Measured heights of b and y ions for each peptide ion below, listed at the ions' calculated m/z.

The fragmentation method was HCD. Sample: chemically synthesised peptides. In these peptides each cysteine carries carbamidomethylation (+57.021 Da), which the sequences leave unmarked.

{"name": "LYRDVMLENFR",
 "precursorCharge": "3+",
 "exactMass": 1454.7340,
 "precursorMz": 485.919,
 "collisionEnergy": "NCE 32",
 "productMz": [175.12, 274.64, 283.14, 322.19, 324.18, 339.68, 389.70, 433.26, 436.23, 548.28, 565.27, 590.30, 647.35, 671.83, 678.36, 778.39, 809.40, 891.48, 908.47, 1023.49],
 "intensity": [26, 9, 3, 11, 2, 3, 1, 3, 52, 35, 100, 10, 59, 30, 87, 74, 10, 10, 2, 2],
 "label": ["y1", "b4^2", "y4^2", "y2", "b5^2", "y5^2", "b6^2", "b3", "y3", "b4", "y4", "y9^2", "b5", "y10^2", "y5", "b6", "y6", "b7", "y7", "y8"]}

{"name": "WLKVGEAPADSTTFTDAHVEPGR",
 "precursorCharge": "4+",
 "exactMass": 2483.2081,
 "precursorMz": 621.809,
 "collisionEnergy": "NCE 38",
 "productMz": [175.12, 232.14, 300.17, 329.19, 347.69, 383.20, 392.72, 428.27, 440.72, 458.24, 491.24, 527.33, 557.30, 564.78, 567.60, 584.36, 615.30, 665.82, 694.36, 709.34, 713.40, 765.40, 766.85, 784.44, 802.37, 850.90, 880.43, 981.47, 1128.54, 1229.59, 1330.64, 1417.67],
 "intensity": [14, 2, 9, 100, 21, 18, 2, 3, 8, 50, 22, 9, 54, 25, 5, 2, 24, 10, 38, 8, 6, 33, 9, 27, 7, 3, 23, 32, 20, 8, 4, 2],
 "label": ["y1", "y2", "b2", "y3", "y6^2", "y7^2", "b7^2", "b3", "y8^2", "y4", "y9^2", "b4", "y5", "y10^2", "y16^3", "b5", "y11^2", "y12^2", "y6", "y13^2", "b6", "y7", "y14^2", "b7", "y15^2", "y16^2", "y8", "y9", "y10", "y11", "y12", "y13"]}

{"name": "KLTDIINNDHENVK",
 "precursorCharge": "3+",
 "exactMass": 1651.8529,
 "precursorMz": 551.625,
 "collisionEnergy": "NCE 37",
 "productMz": [147.11, 242.19, 246.18, 313.67, 343.23, 360.22, 371.18, 428.20, 458.26, 485.22, 489.27, 541.76, 571.34, 582.80, 598.31, 626.33, 647.33, 655.82, 684.43, 704.35, 706.34, 741.35, 753.88, 762.89, 798.47, 855.40, 969.44, 1027.54, 1082.52, 1195.61, 1293.64, 1310.63],
 "intensity": [84, 25, 23, 22, 11, 31, 11, 6, 35, 25, 39, 25, 45, 8, 11, 67, 17, 13, 10, 10, 19, 26, 5, 5, 6, 42, 100, 9, 51, 5, 5, 7],
 "label": ["y1", "b2", "y2", "y5^2", "b3", "y3", "y6^2", "y7^2", "b4", "y8^2", "y4", "y9^2", "b5", "b10^2", "y10^2", "y5", "b11^2", "y11^2", "b6", "b12^2", "y12^2", "y6", "b13^2", "y13^2", "b7", "y7", "y8", "b9", "y9", "y10", "b11", "y11"]}

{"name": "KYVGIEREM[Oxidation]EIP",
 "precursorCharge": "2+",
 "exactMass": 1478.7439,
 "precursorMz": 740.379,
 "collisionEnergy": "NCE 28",
 "productMz": [116.07, 229.15, 292.17, 391.23, 561.34, 561.78, 594.80, 626.31, 682.85, 790.38, 919.42, 1032.50, 1089.52, 1188.59, 1251.60, 1351.66, 1364.69],
 "intensity": [15, 3, 7, 6, 3, 3, 4, 46, 100, 2, 4, 2, 11, 13, 5, 5, 4],
 "label": ["y1", "y2", "b2", "b3", "b5", "b9^2", "y10^2", "b10^2", "b11^2", "y6", "y7", "y8", "y9", "y10", "b10", "y11", "b11"]}

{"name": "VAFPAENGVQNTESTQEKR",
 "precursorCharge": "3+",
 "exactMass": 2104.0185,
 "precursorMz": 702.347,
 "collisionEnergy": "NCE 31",
 "productMz": [171.11, 175.12, 303.21, 318.18, 439.22, 660.33, 661.36, 745.86, 748.39, 810.38, 845.90, 877.44, 894.43, 967.96, 978.49, 1092.53, 1220.59],
 "intensity": [42, 20, 9, 8, 4, 5, 5, 15, 19, 21, 26, 15, 100, 14, 10, 13, 14],
 "label": ["b2", "y1", "y2", "b3", "y7^2", "y11^2", "y5", "y13^2", "y6", "y14^2", "y15^2", "y7", "y16^2", "y17^2", "y8", "y9", "y10"]}

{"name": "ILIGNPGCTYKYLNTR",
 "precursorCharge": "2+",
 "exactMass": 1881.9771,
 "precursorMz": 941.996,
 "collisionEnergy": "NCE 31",
 "productMz": [227.18, 390.21, 666.36, 686.84, 743.86, 772.37, 794.45, 828.91, 1058.56, 1275.61, 1372.67, 1543.73],
 "intensity": [45, 6, 19, 100, 8, 32, 6, 42, 8, 7, 58, 10],
 "label": ["b2", "y3", "y5", "y11^2", "y12^2", "y13^2", "y6", "y14^2", "y8", "y10", "y11", "y13"]}